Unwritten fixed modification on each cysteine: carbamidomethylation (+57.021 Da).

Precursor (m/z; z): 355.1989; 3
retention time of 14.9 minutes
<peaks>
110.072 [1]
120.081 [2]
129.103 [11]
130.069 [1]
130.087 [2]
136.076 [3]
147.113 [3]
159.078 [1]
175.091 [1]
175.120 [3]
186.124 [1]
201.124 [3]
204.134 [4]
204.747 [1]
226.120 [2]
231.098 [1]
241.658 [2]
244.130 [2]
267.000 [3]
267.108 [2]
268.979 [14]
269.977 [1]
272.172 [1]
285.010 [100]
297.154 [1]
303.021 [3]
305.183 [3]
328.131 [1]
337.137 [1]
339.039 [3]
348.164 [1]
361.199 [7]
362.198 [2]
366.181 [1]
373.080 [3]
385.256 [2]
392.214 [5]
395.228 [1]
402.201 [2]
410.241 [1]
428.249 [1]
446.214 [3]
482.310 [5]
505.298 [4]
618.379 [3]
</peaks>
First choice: MADKILSTGK
Certainty: 90%
Not ruled out: none
Modified residues: none; Precursor error: +0.5 ppm; Intensity explained: 17%; Cleavages seen: 6 of 9; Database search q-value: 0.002; Source protein: Gamma-tubulin complex component 2 (TUBGCP2, Q9BSJ2); Observed mass: 1062.575 Da
Interpreted peaks:
y(1) 147.11
y(2) 204.13
y(3) 305.18
y(4) 392.21
y(5) 505.30
y(6) 618.38
y(1)-H2O 129.10
y(1)-NH3 130.09
y(2)-H2O 186.12
a(2) 175.09

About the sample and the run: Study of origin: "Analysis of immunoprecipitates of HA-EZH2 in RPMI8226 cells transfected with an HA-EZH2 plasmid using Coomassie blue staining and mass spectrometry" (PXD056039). organism=Homo sapiens. Recorded for this sample: strain: RPMI8226; material: myeloma cell line immunoprecipitate; genotype: transfected with HA-EZH2 plasmid; treatment: anti-HA immunoprecipitation (bait HA-EZH2); extract: anti-HA immunoprecipitate, SDS-PAGE gel band, trypsin digest. Cleavage enzyme: trypsin. Instrument and fragmentation method: LTQ Orbitrap, HCD.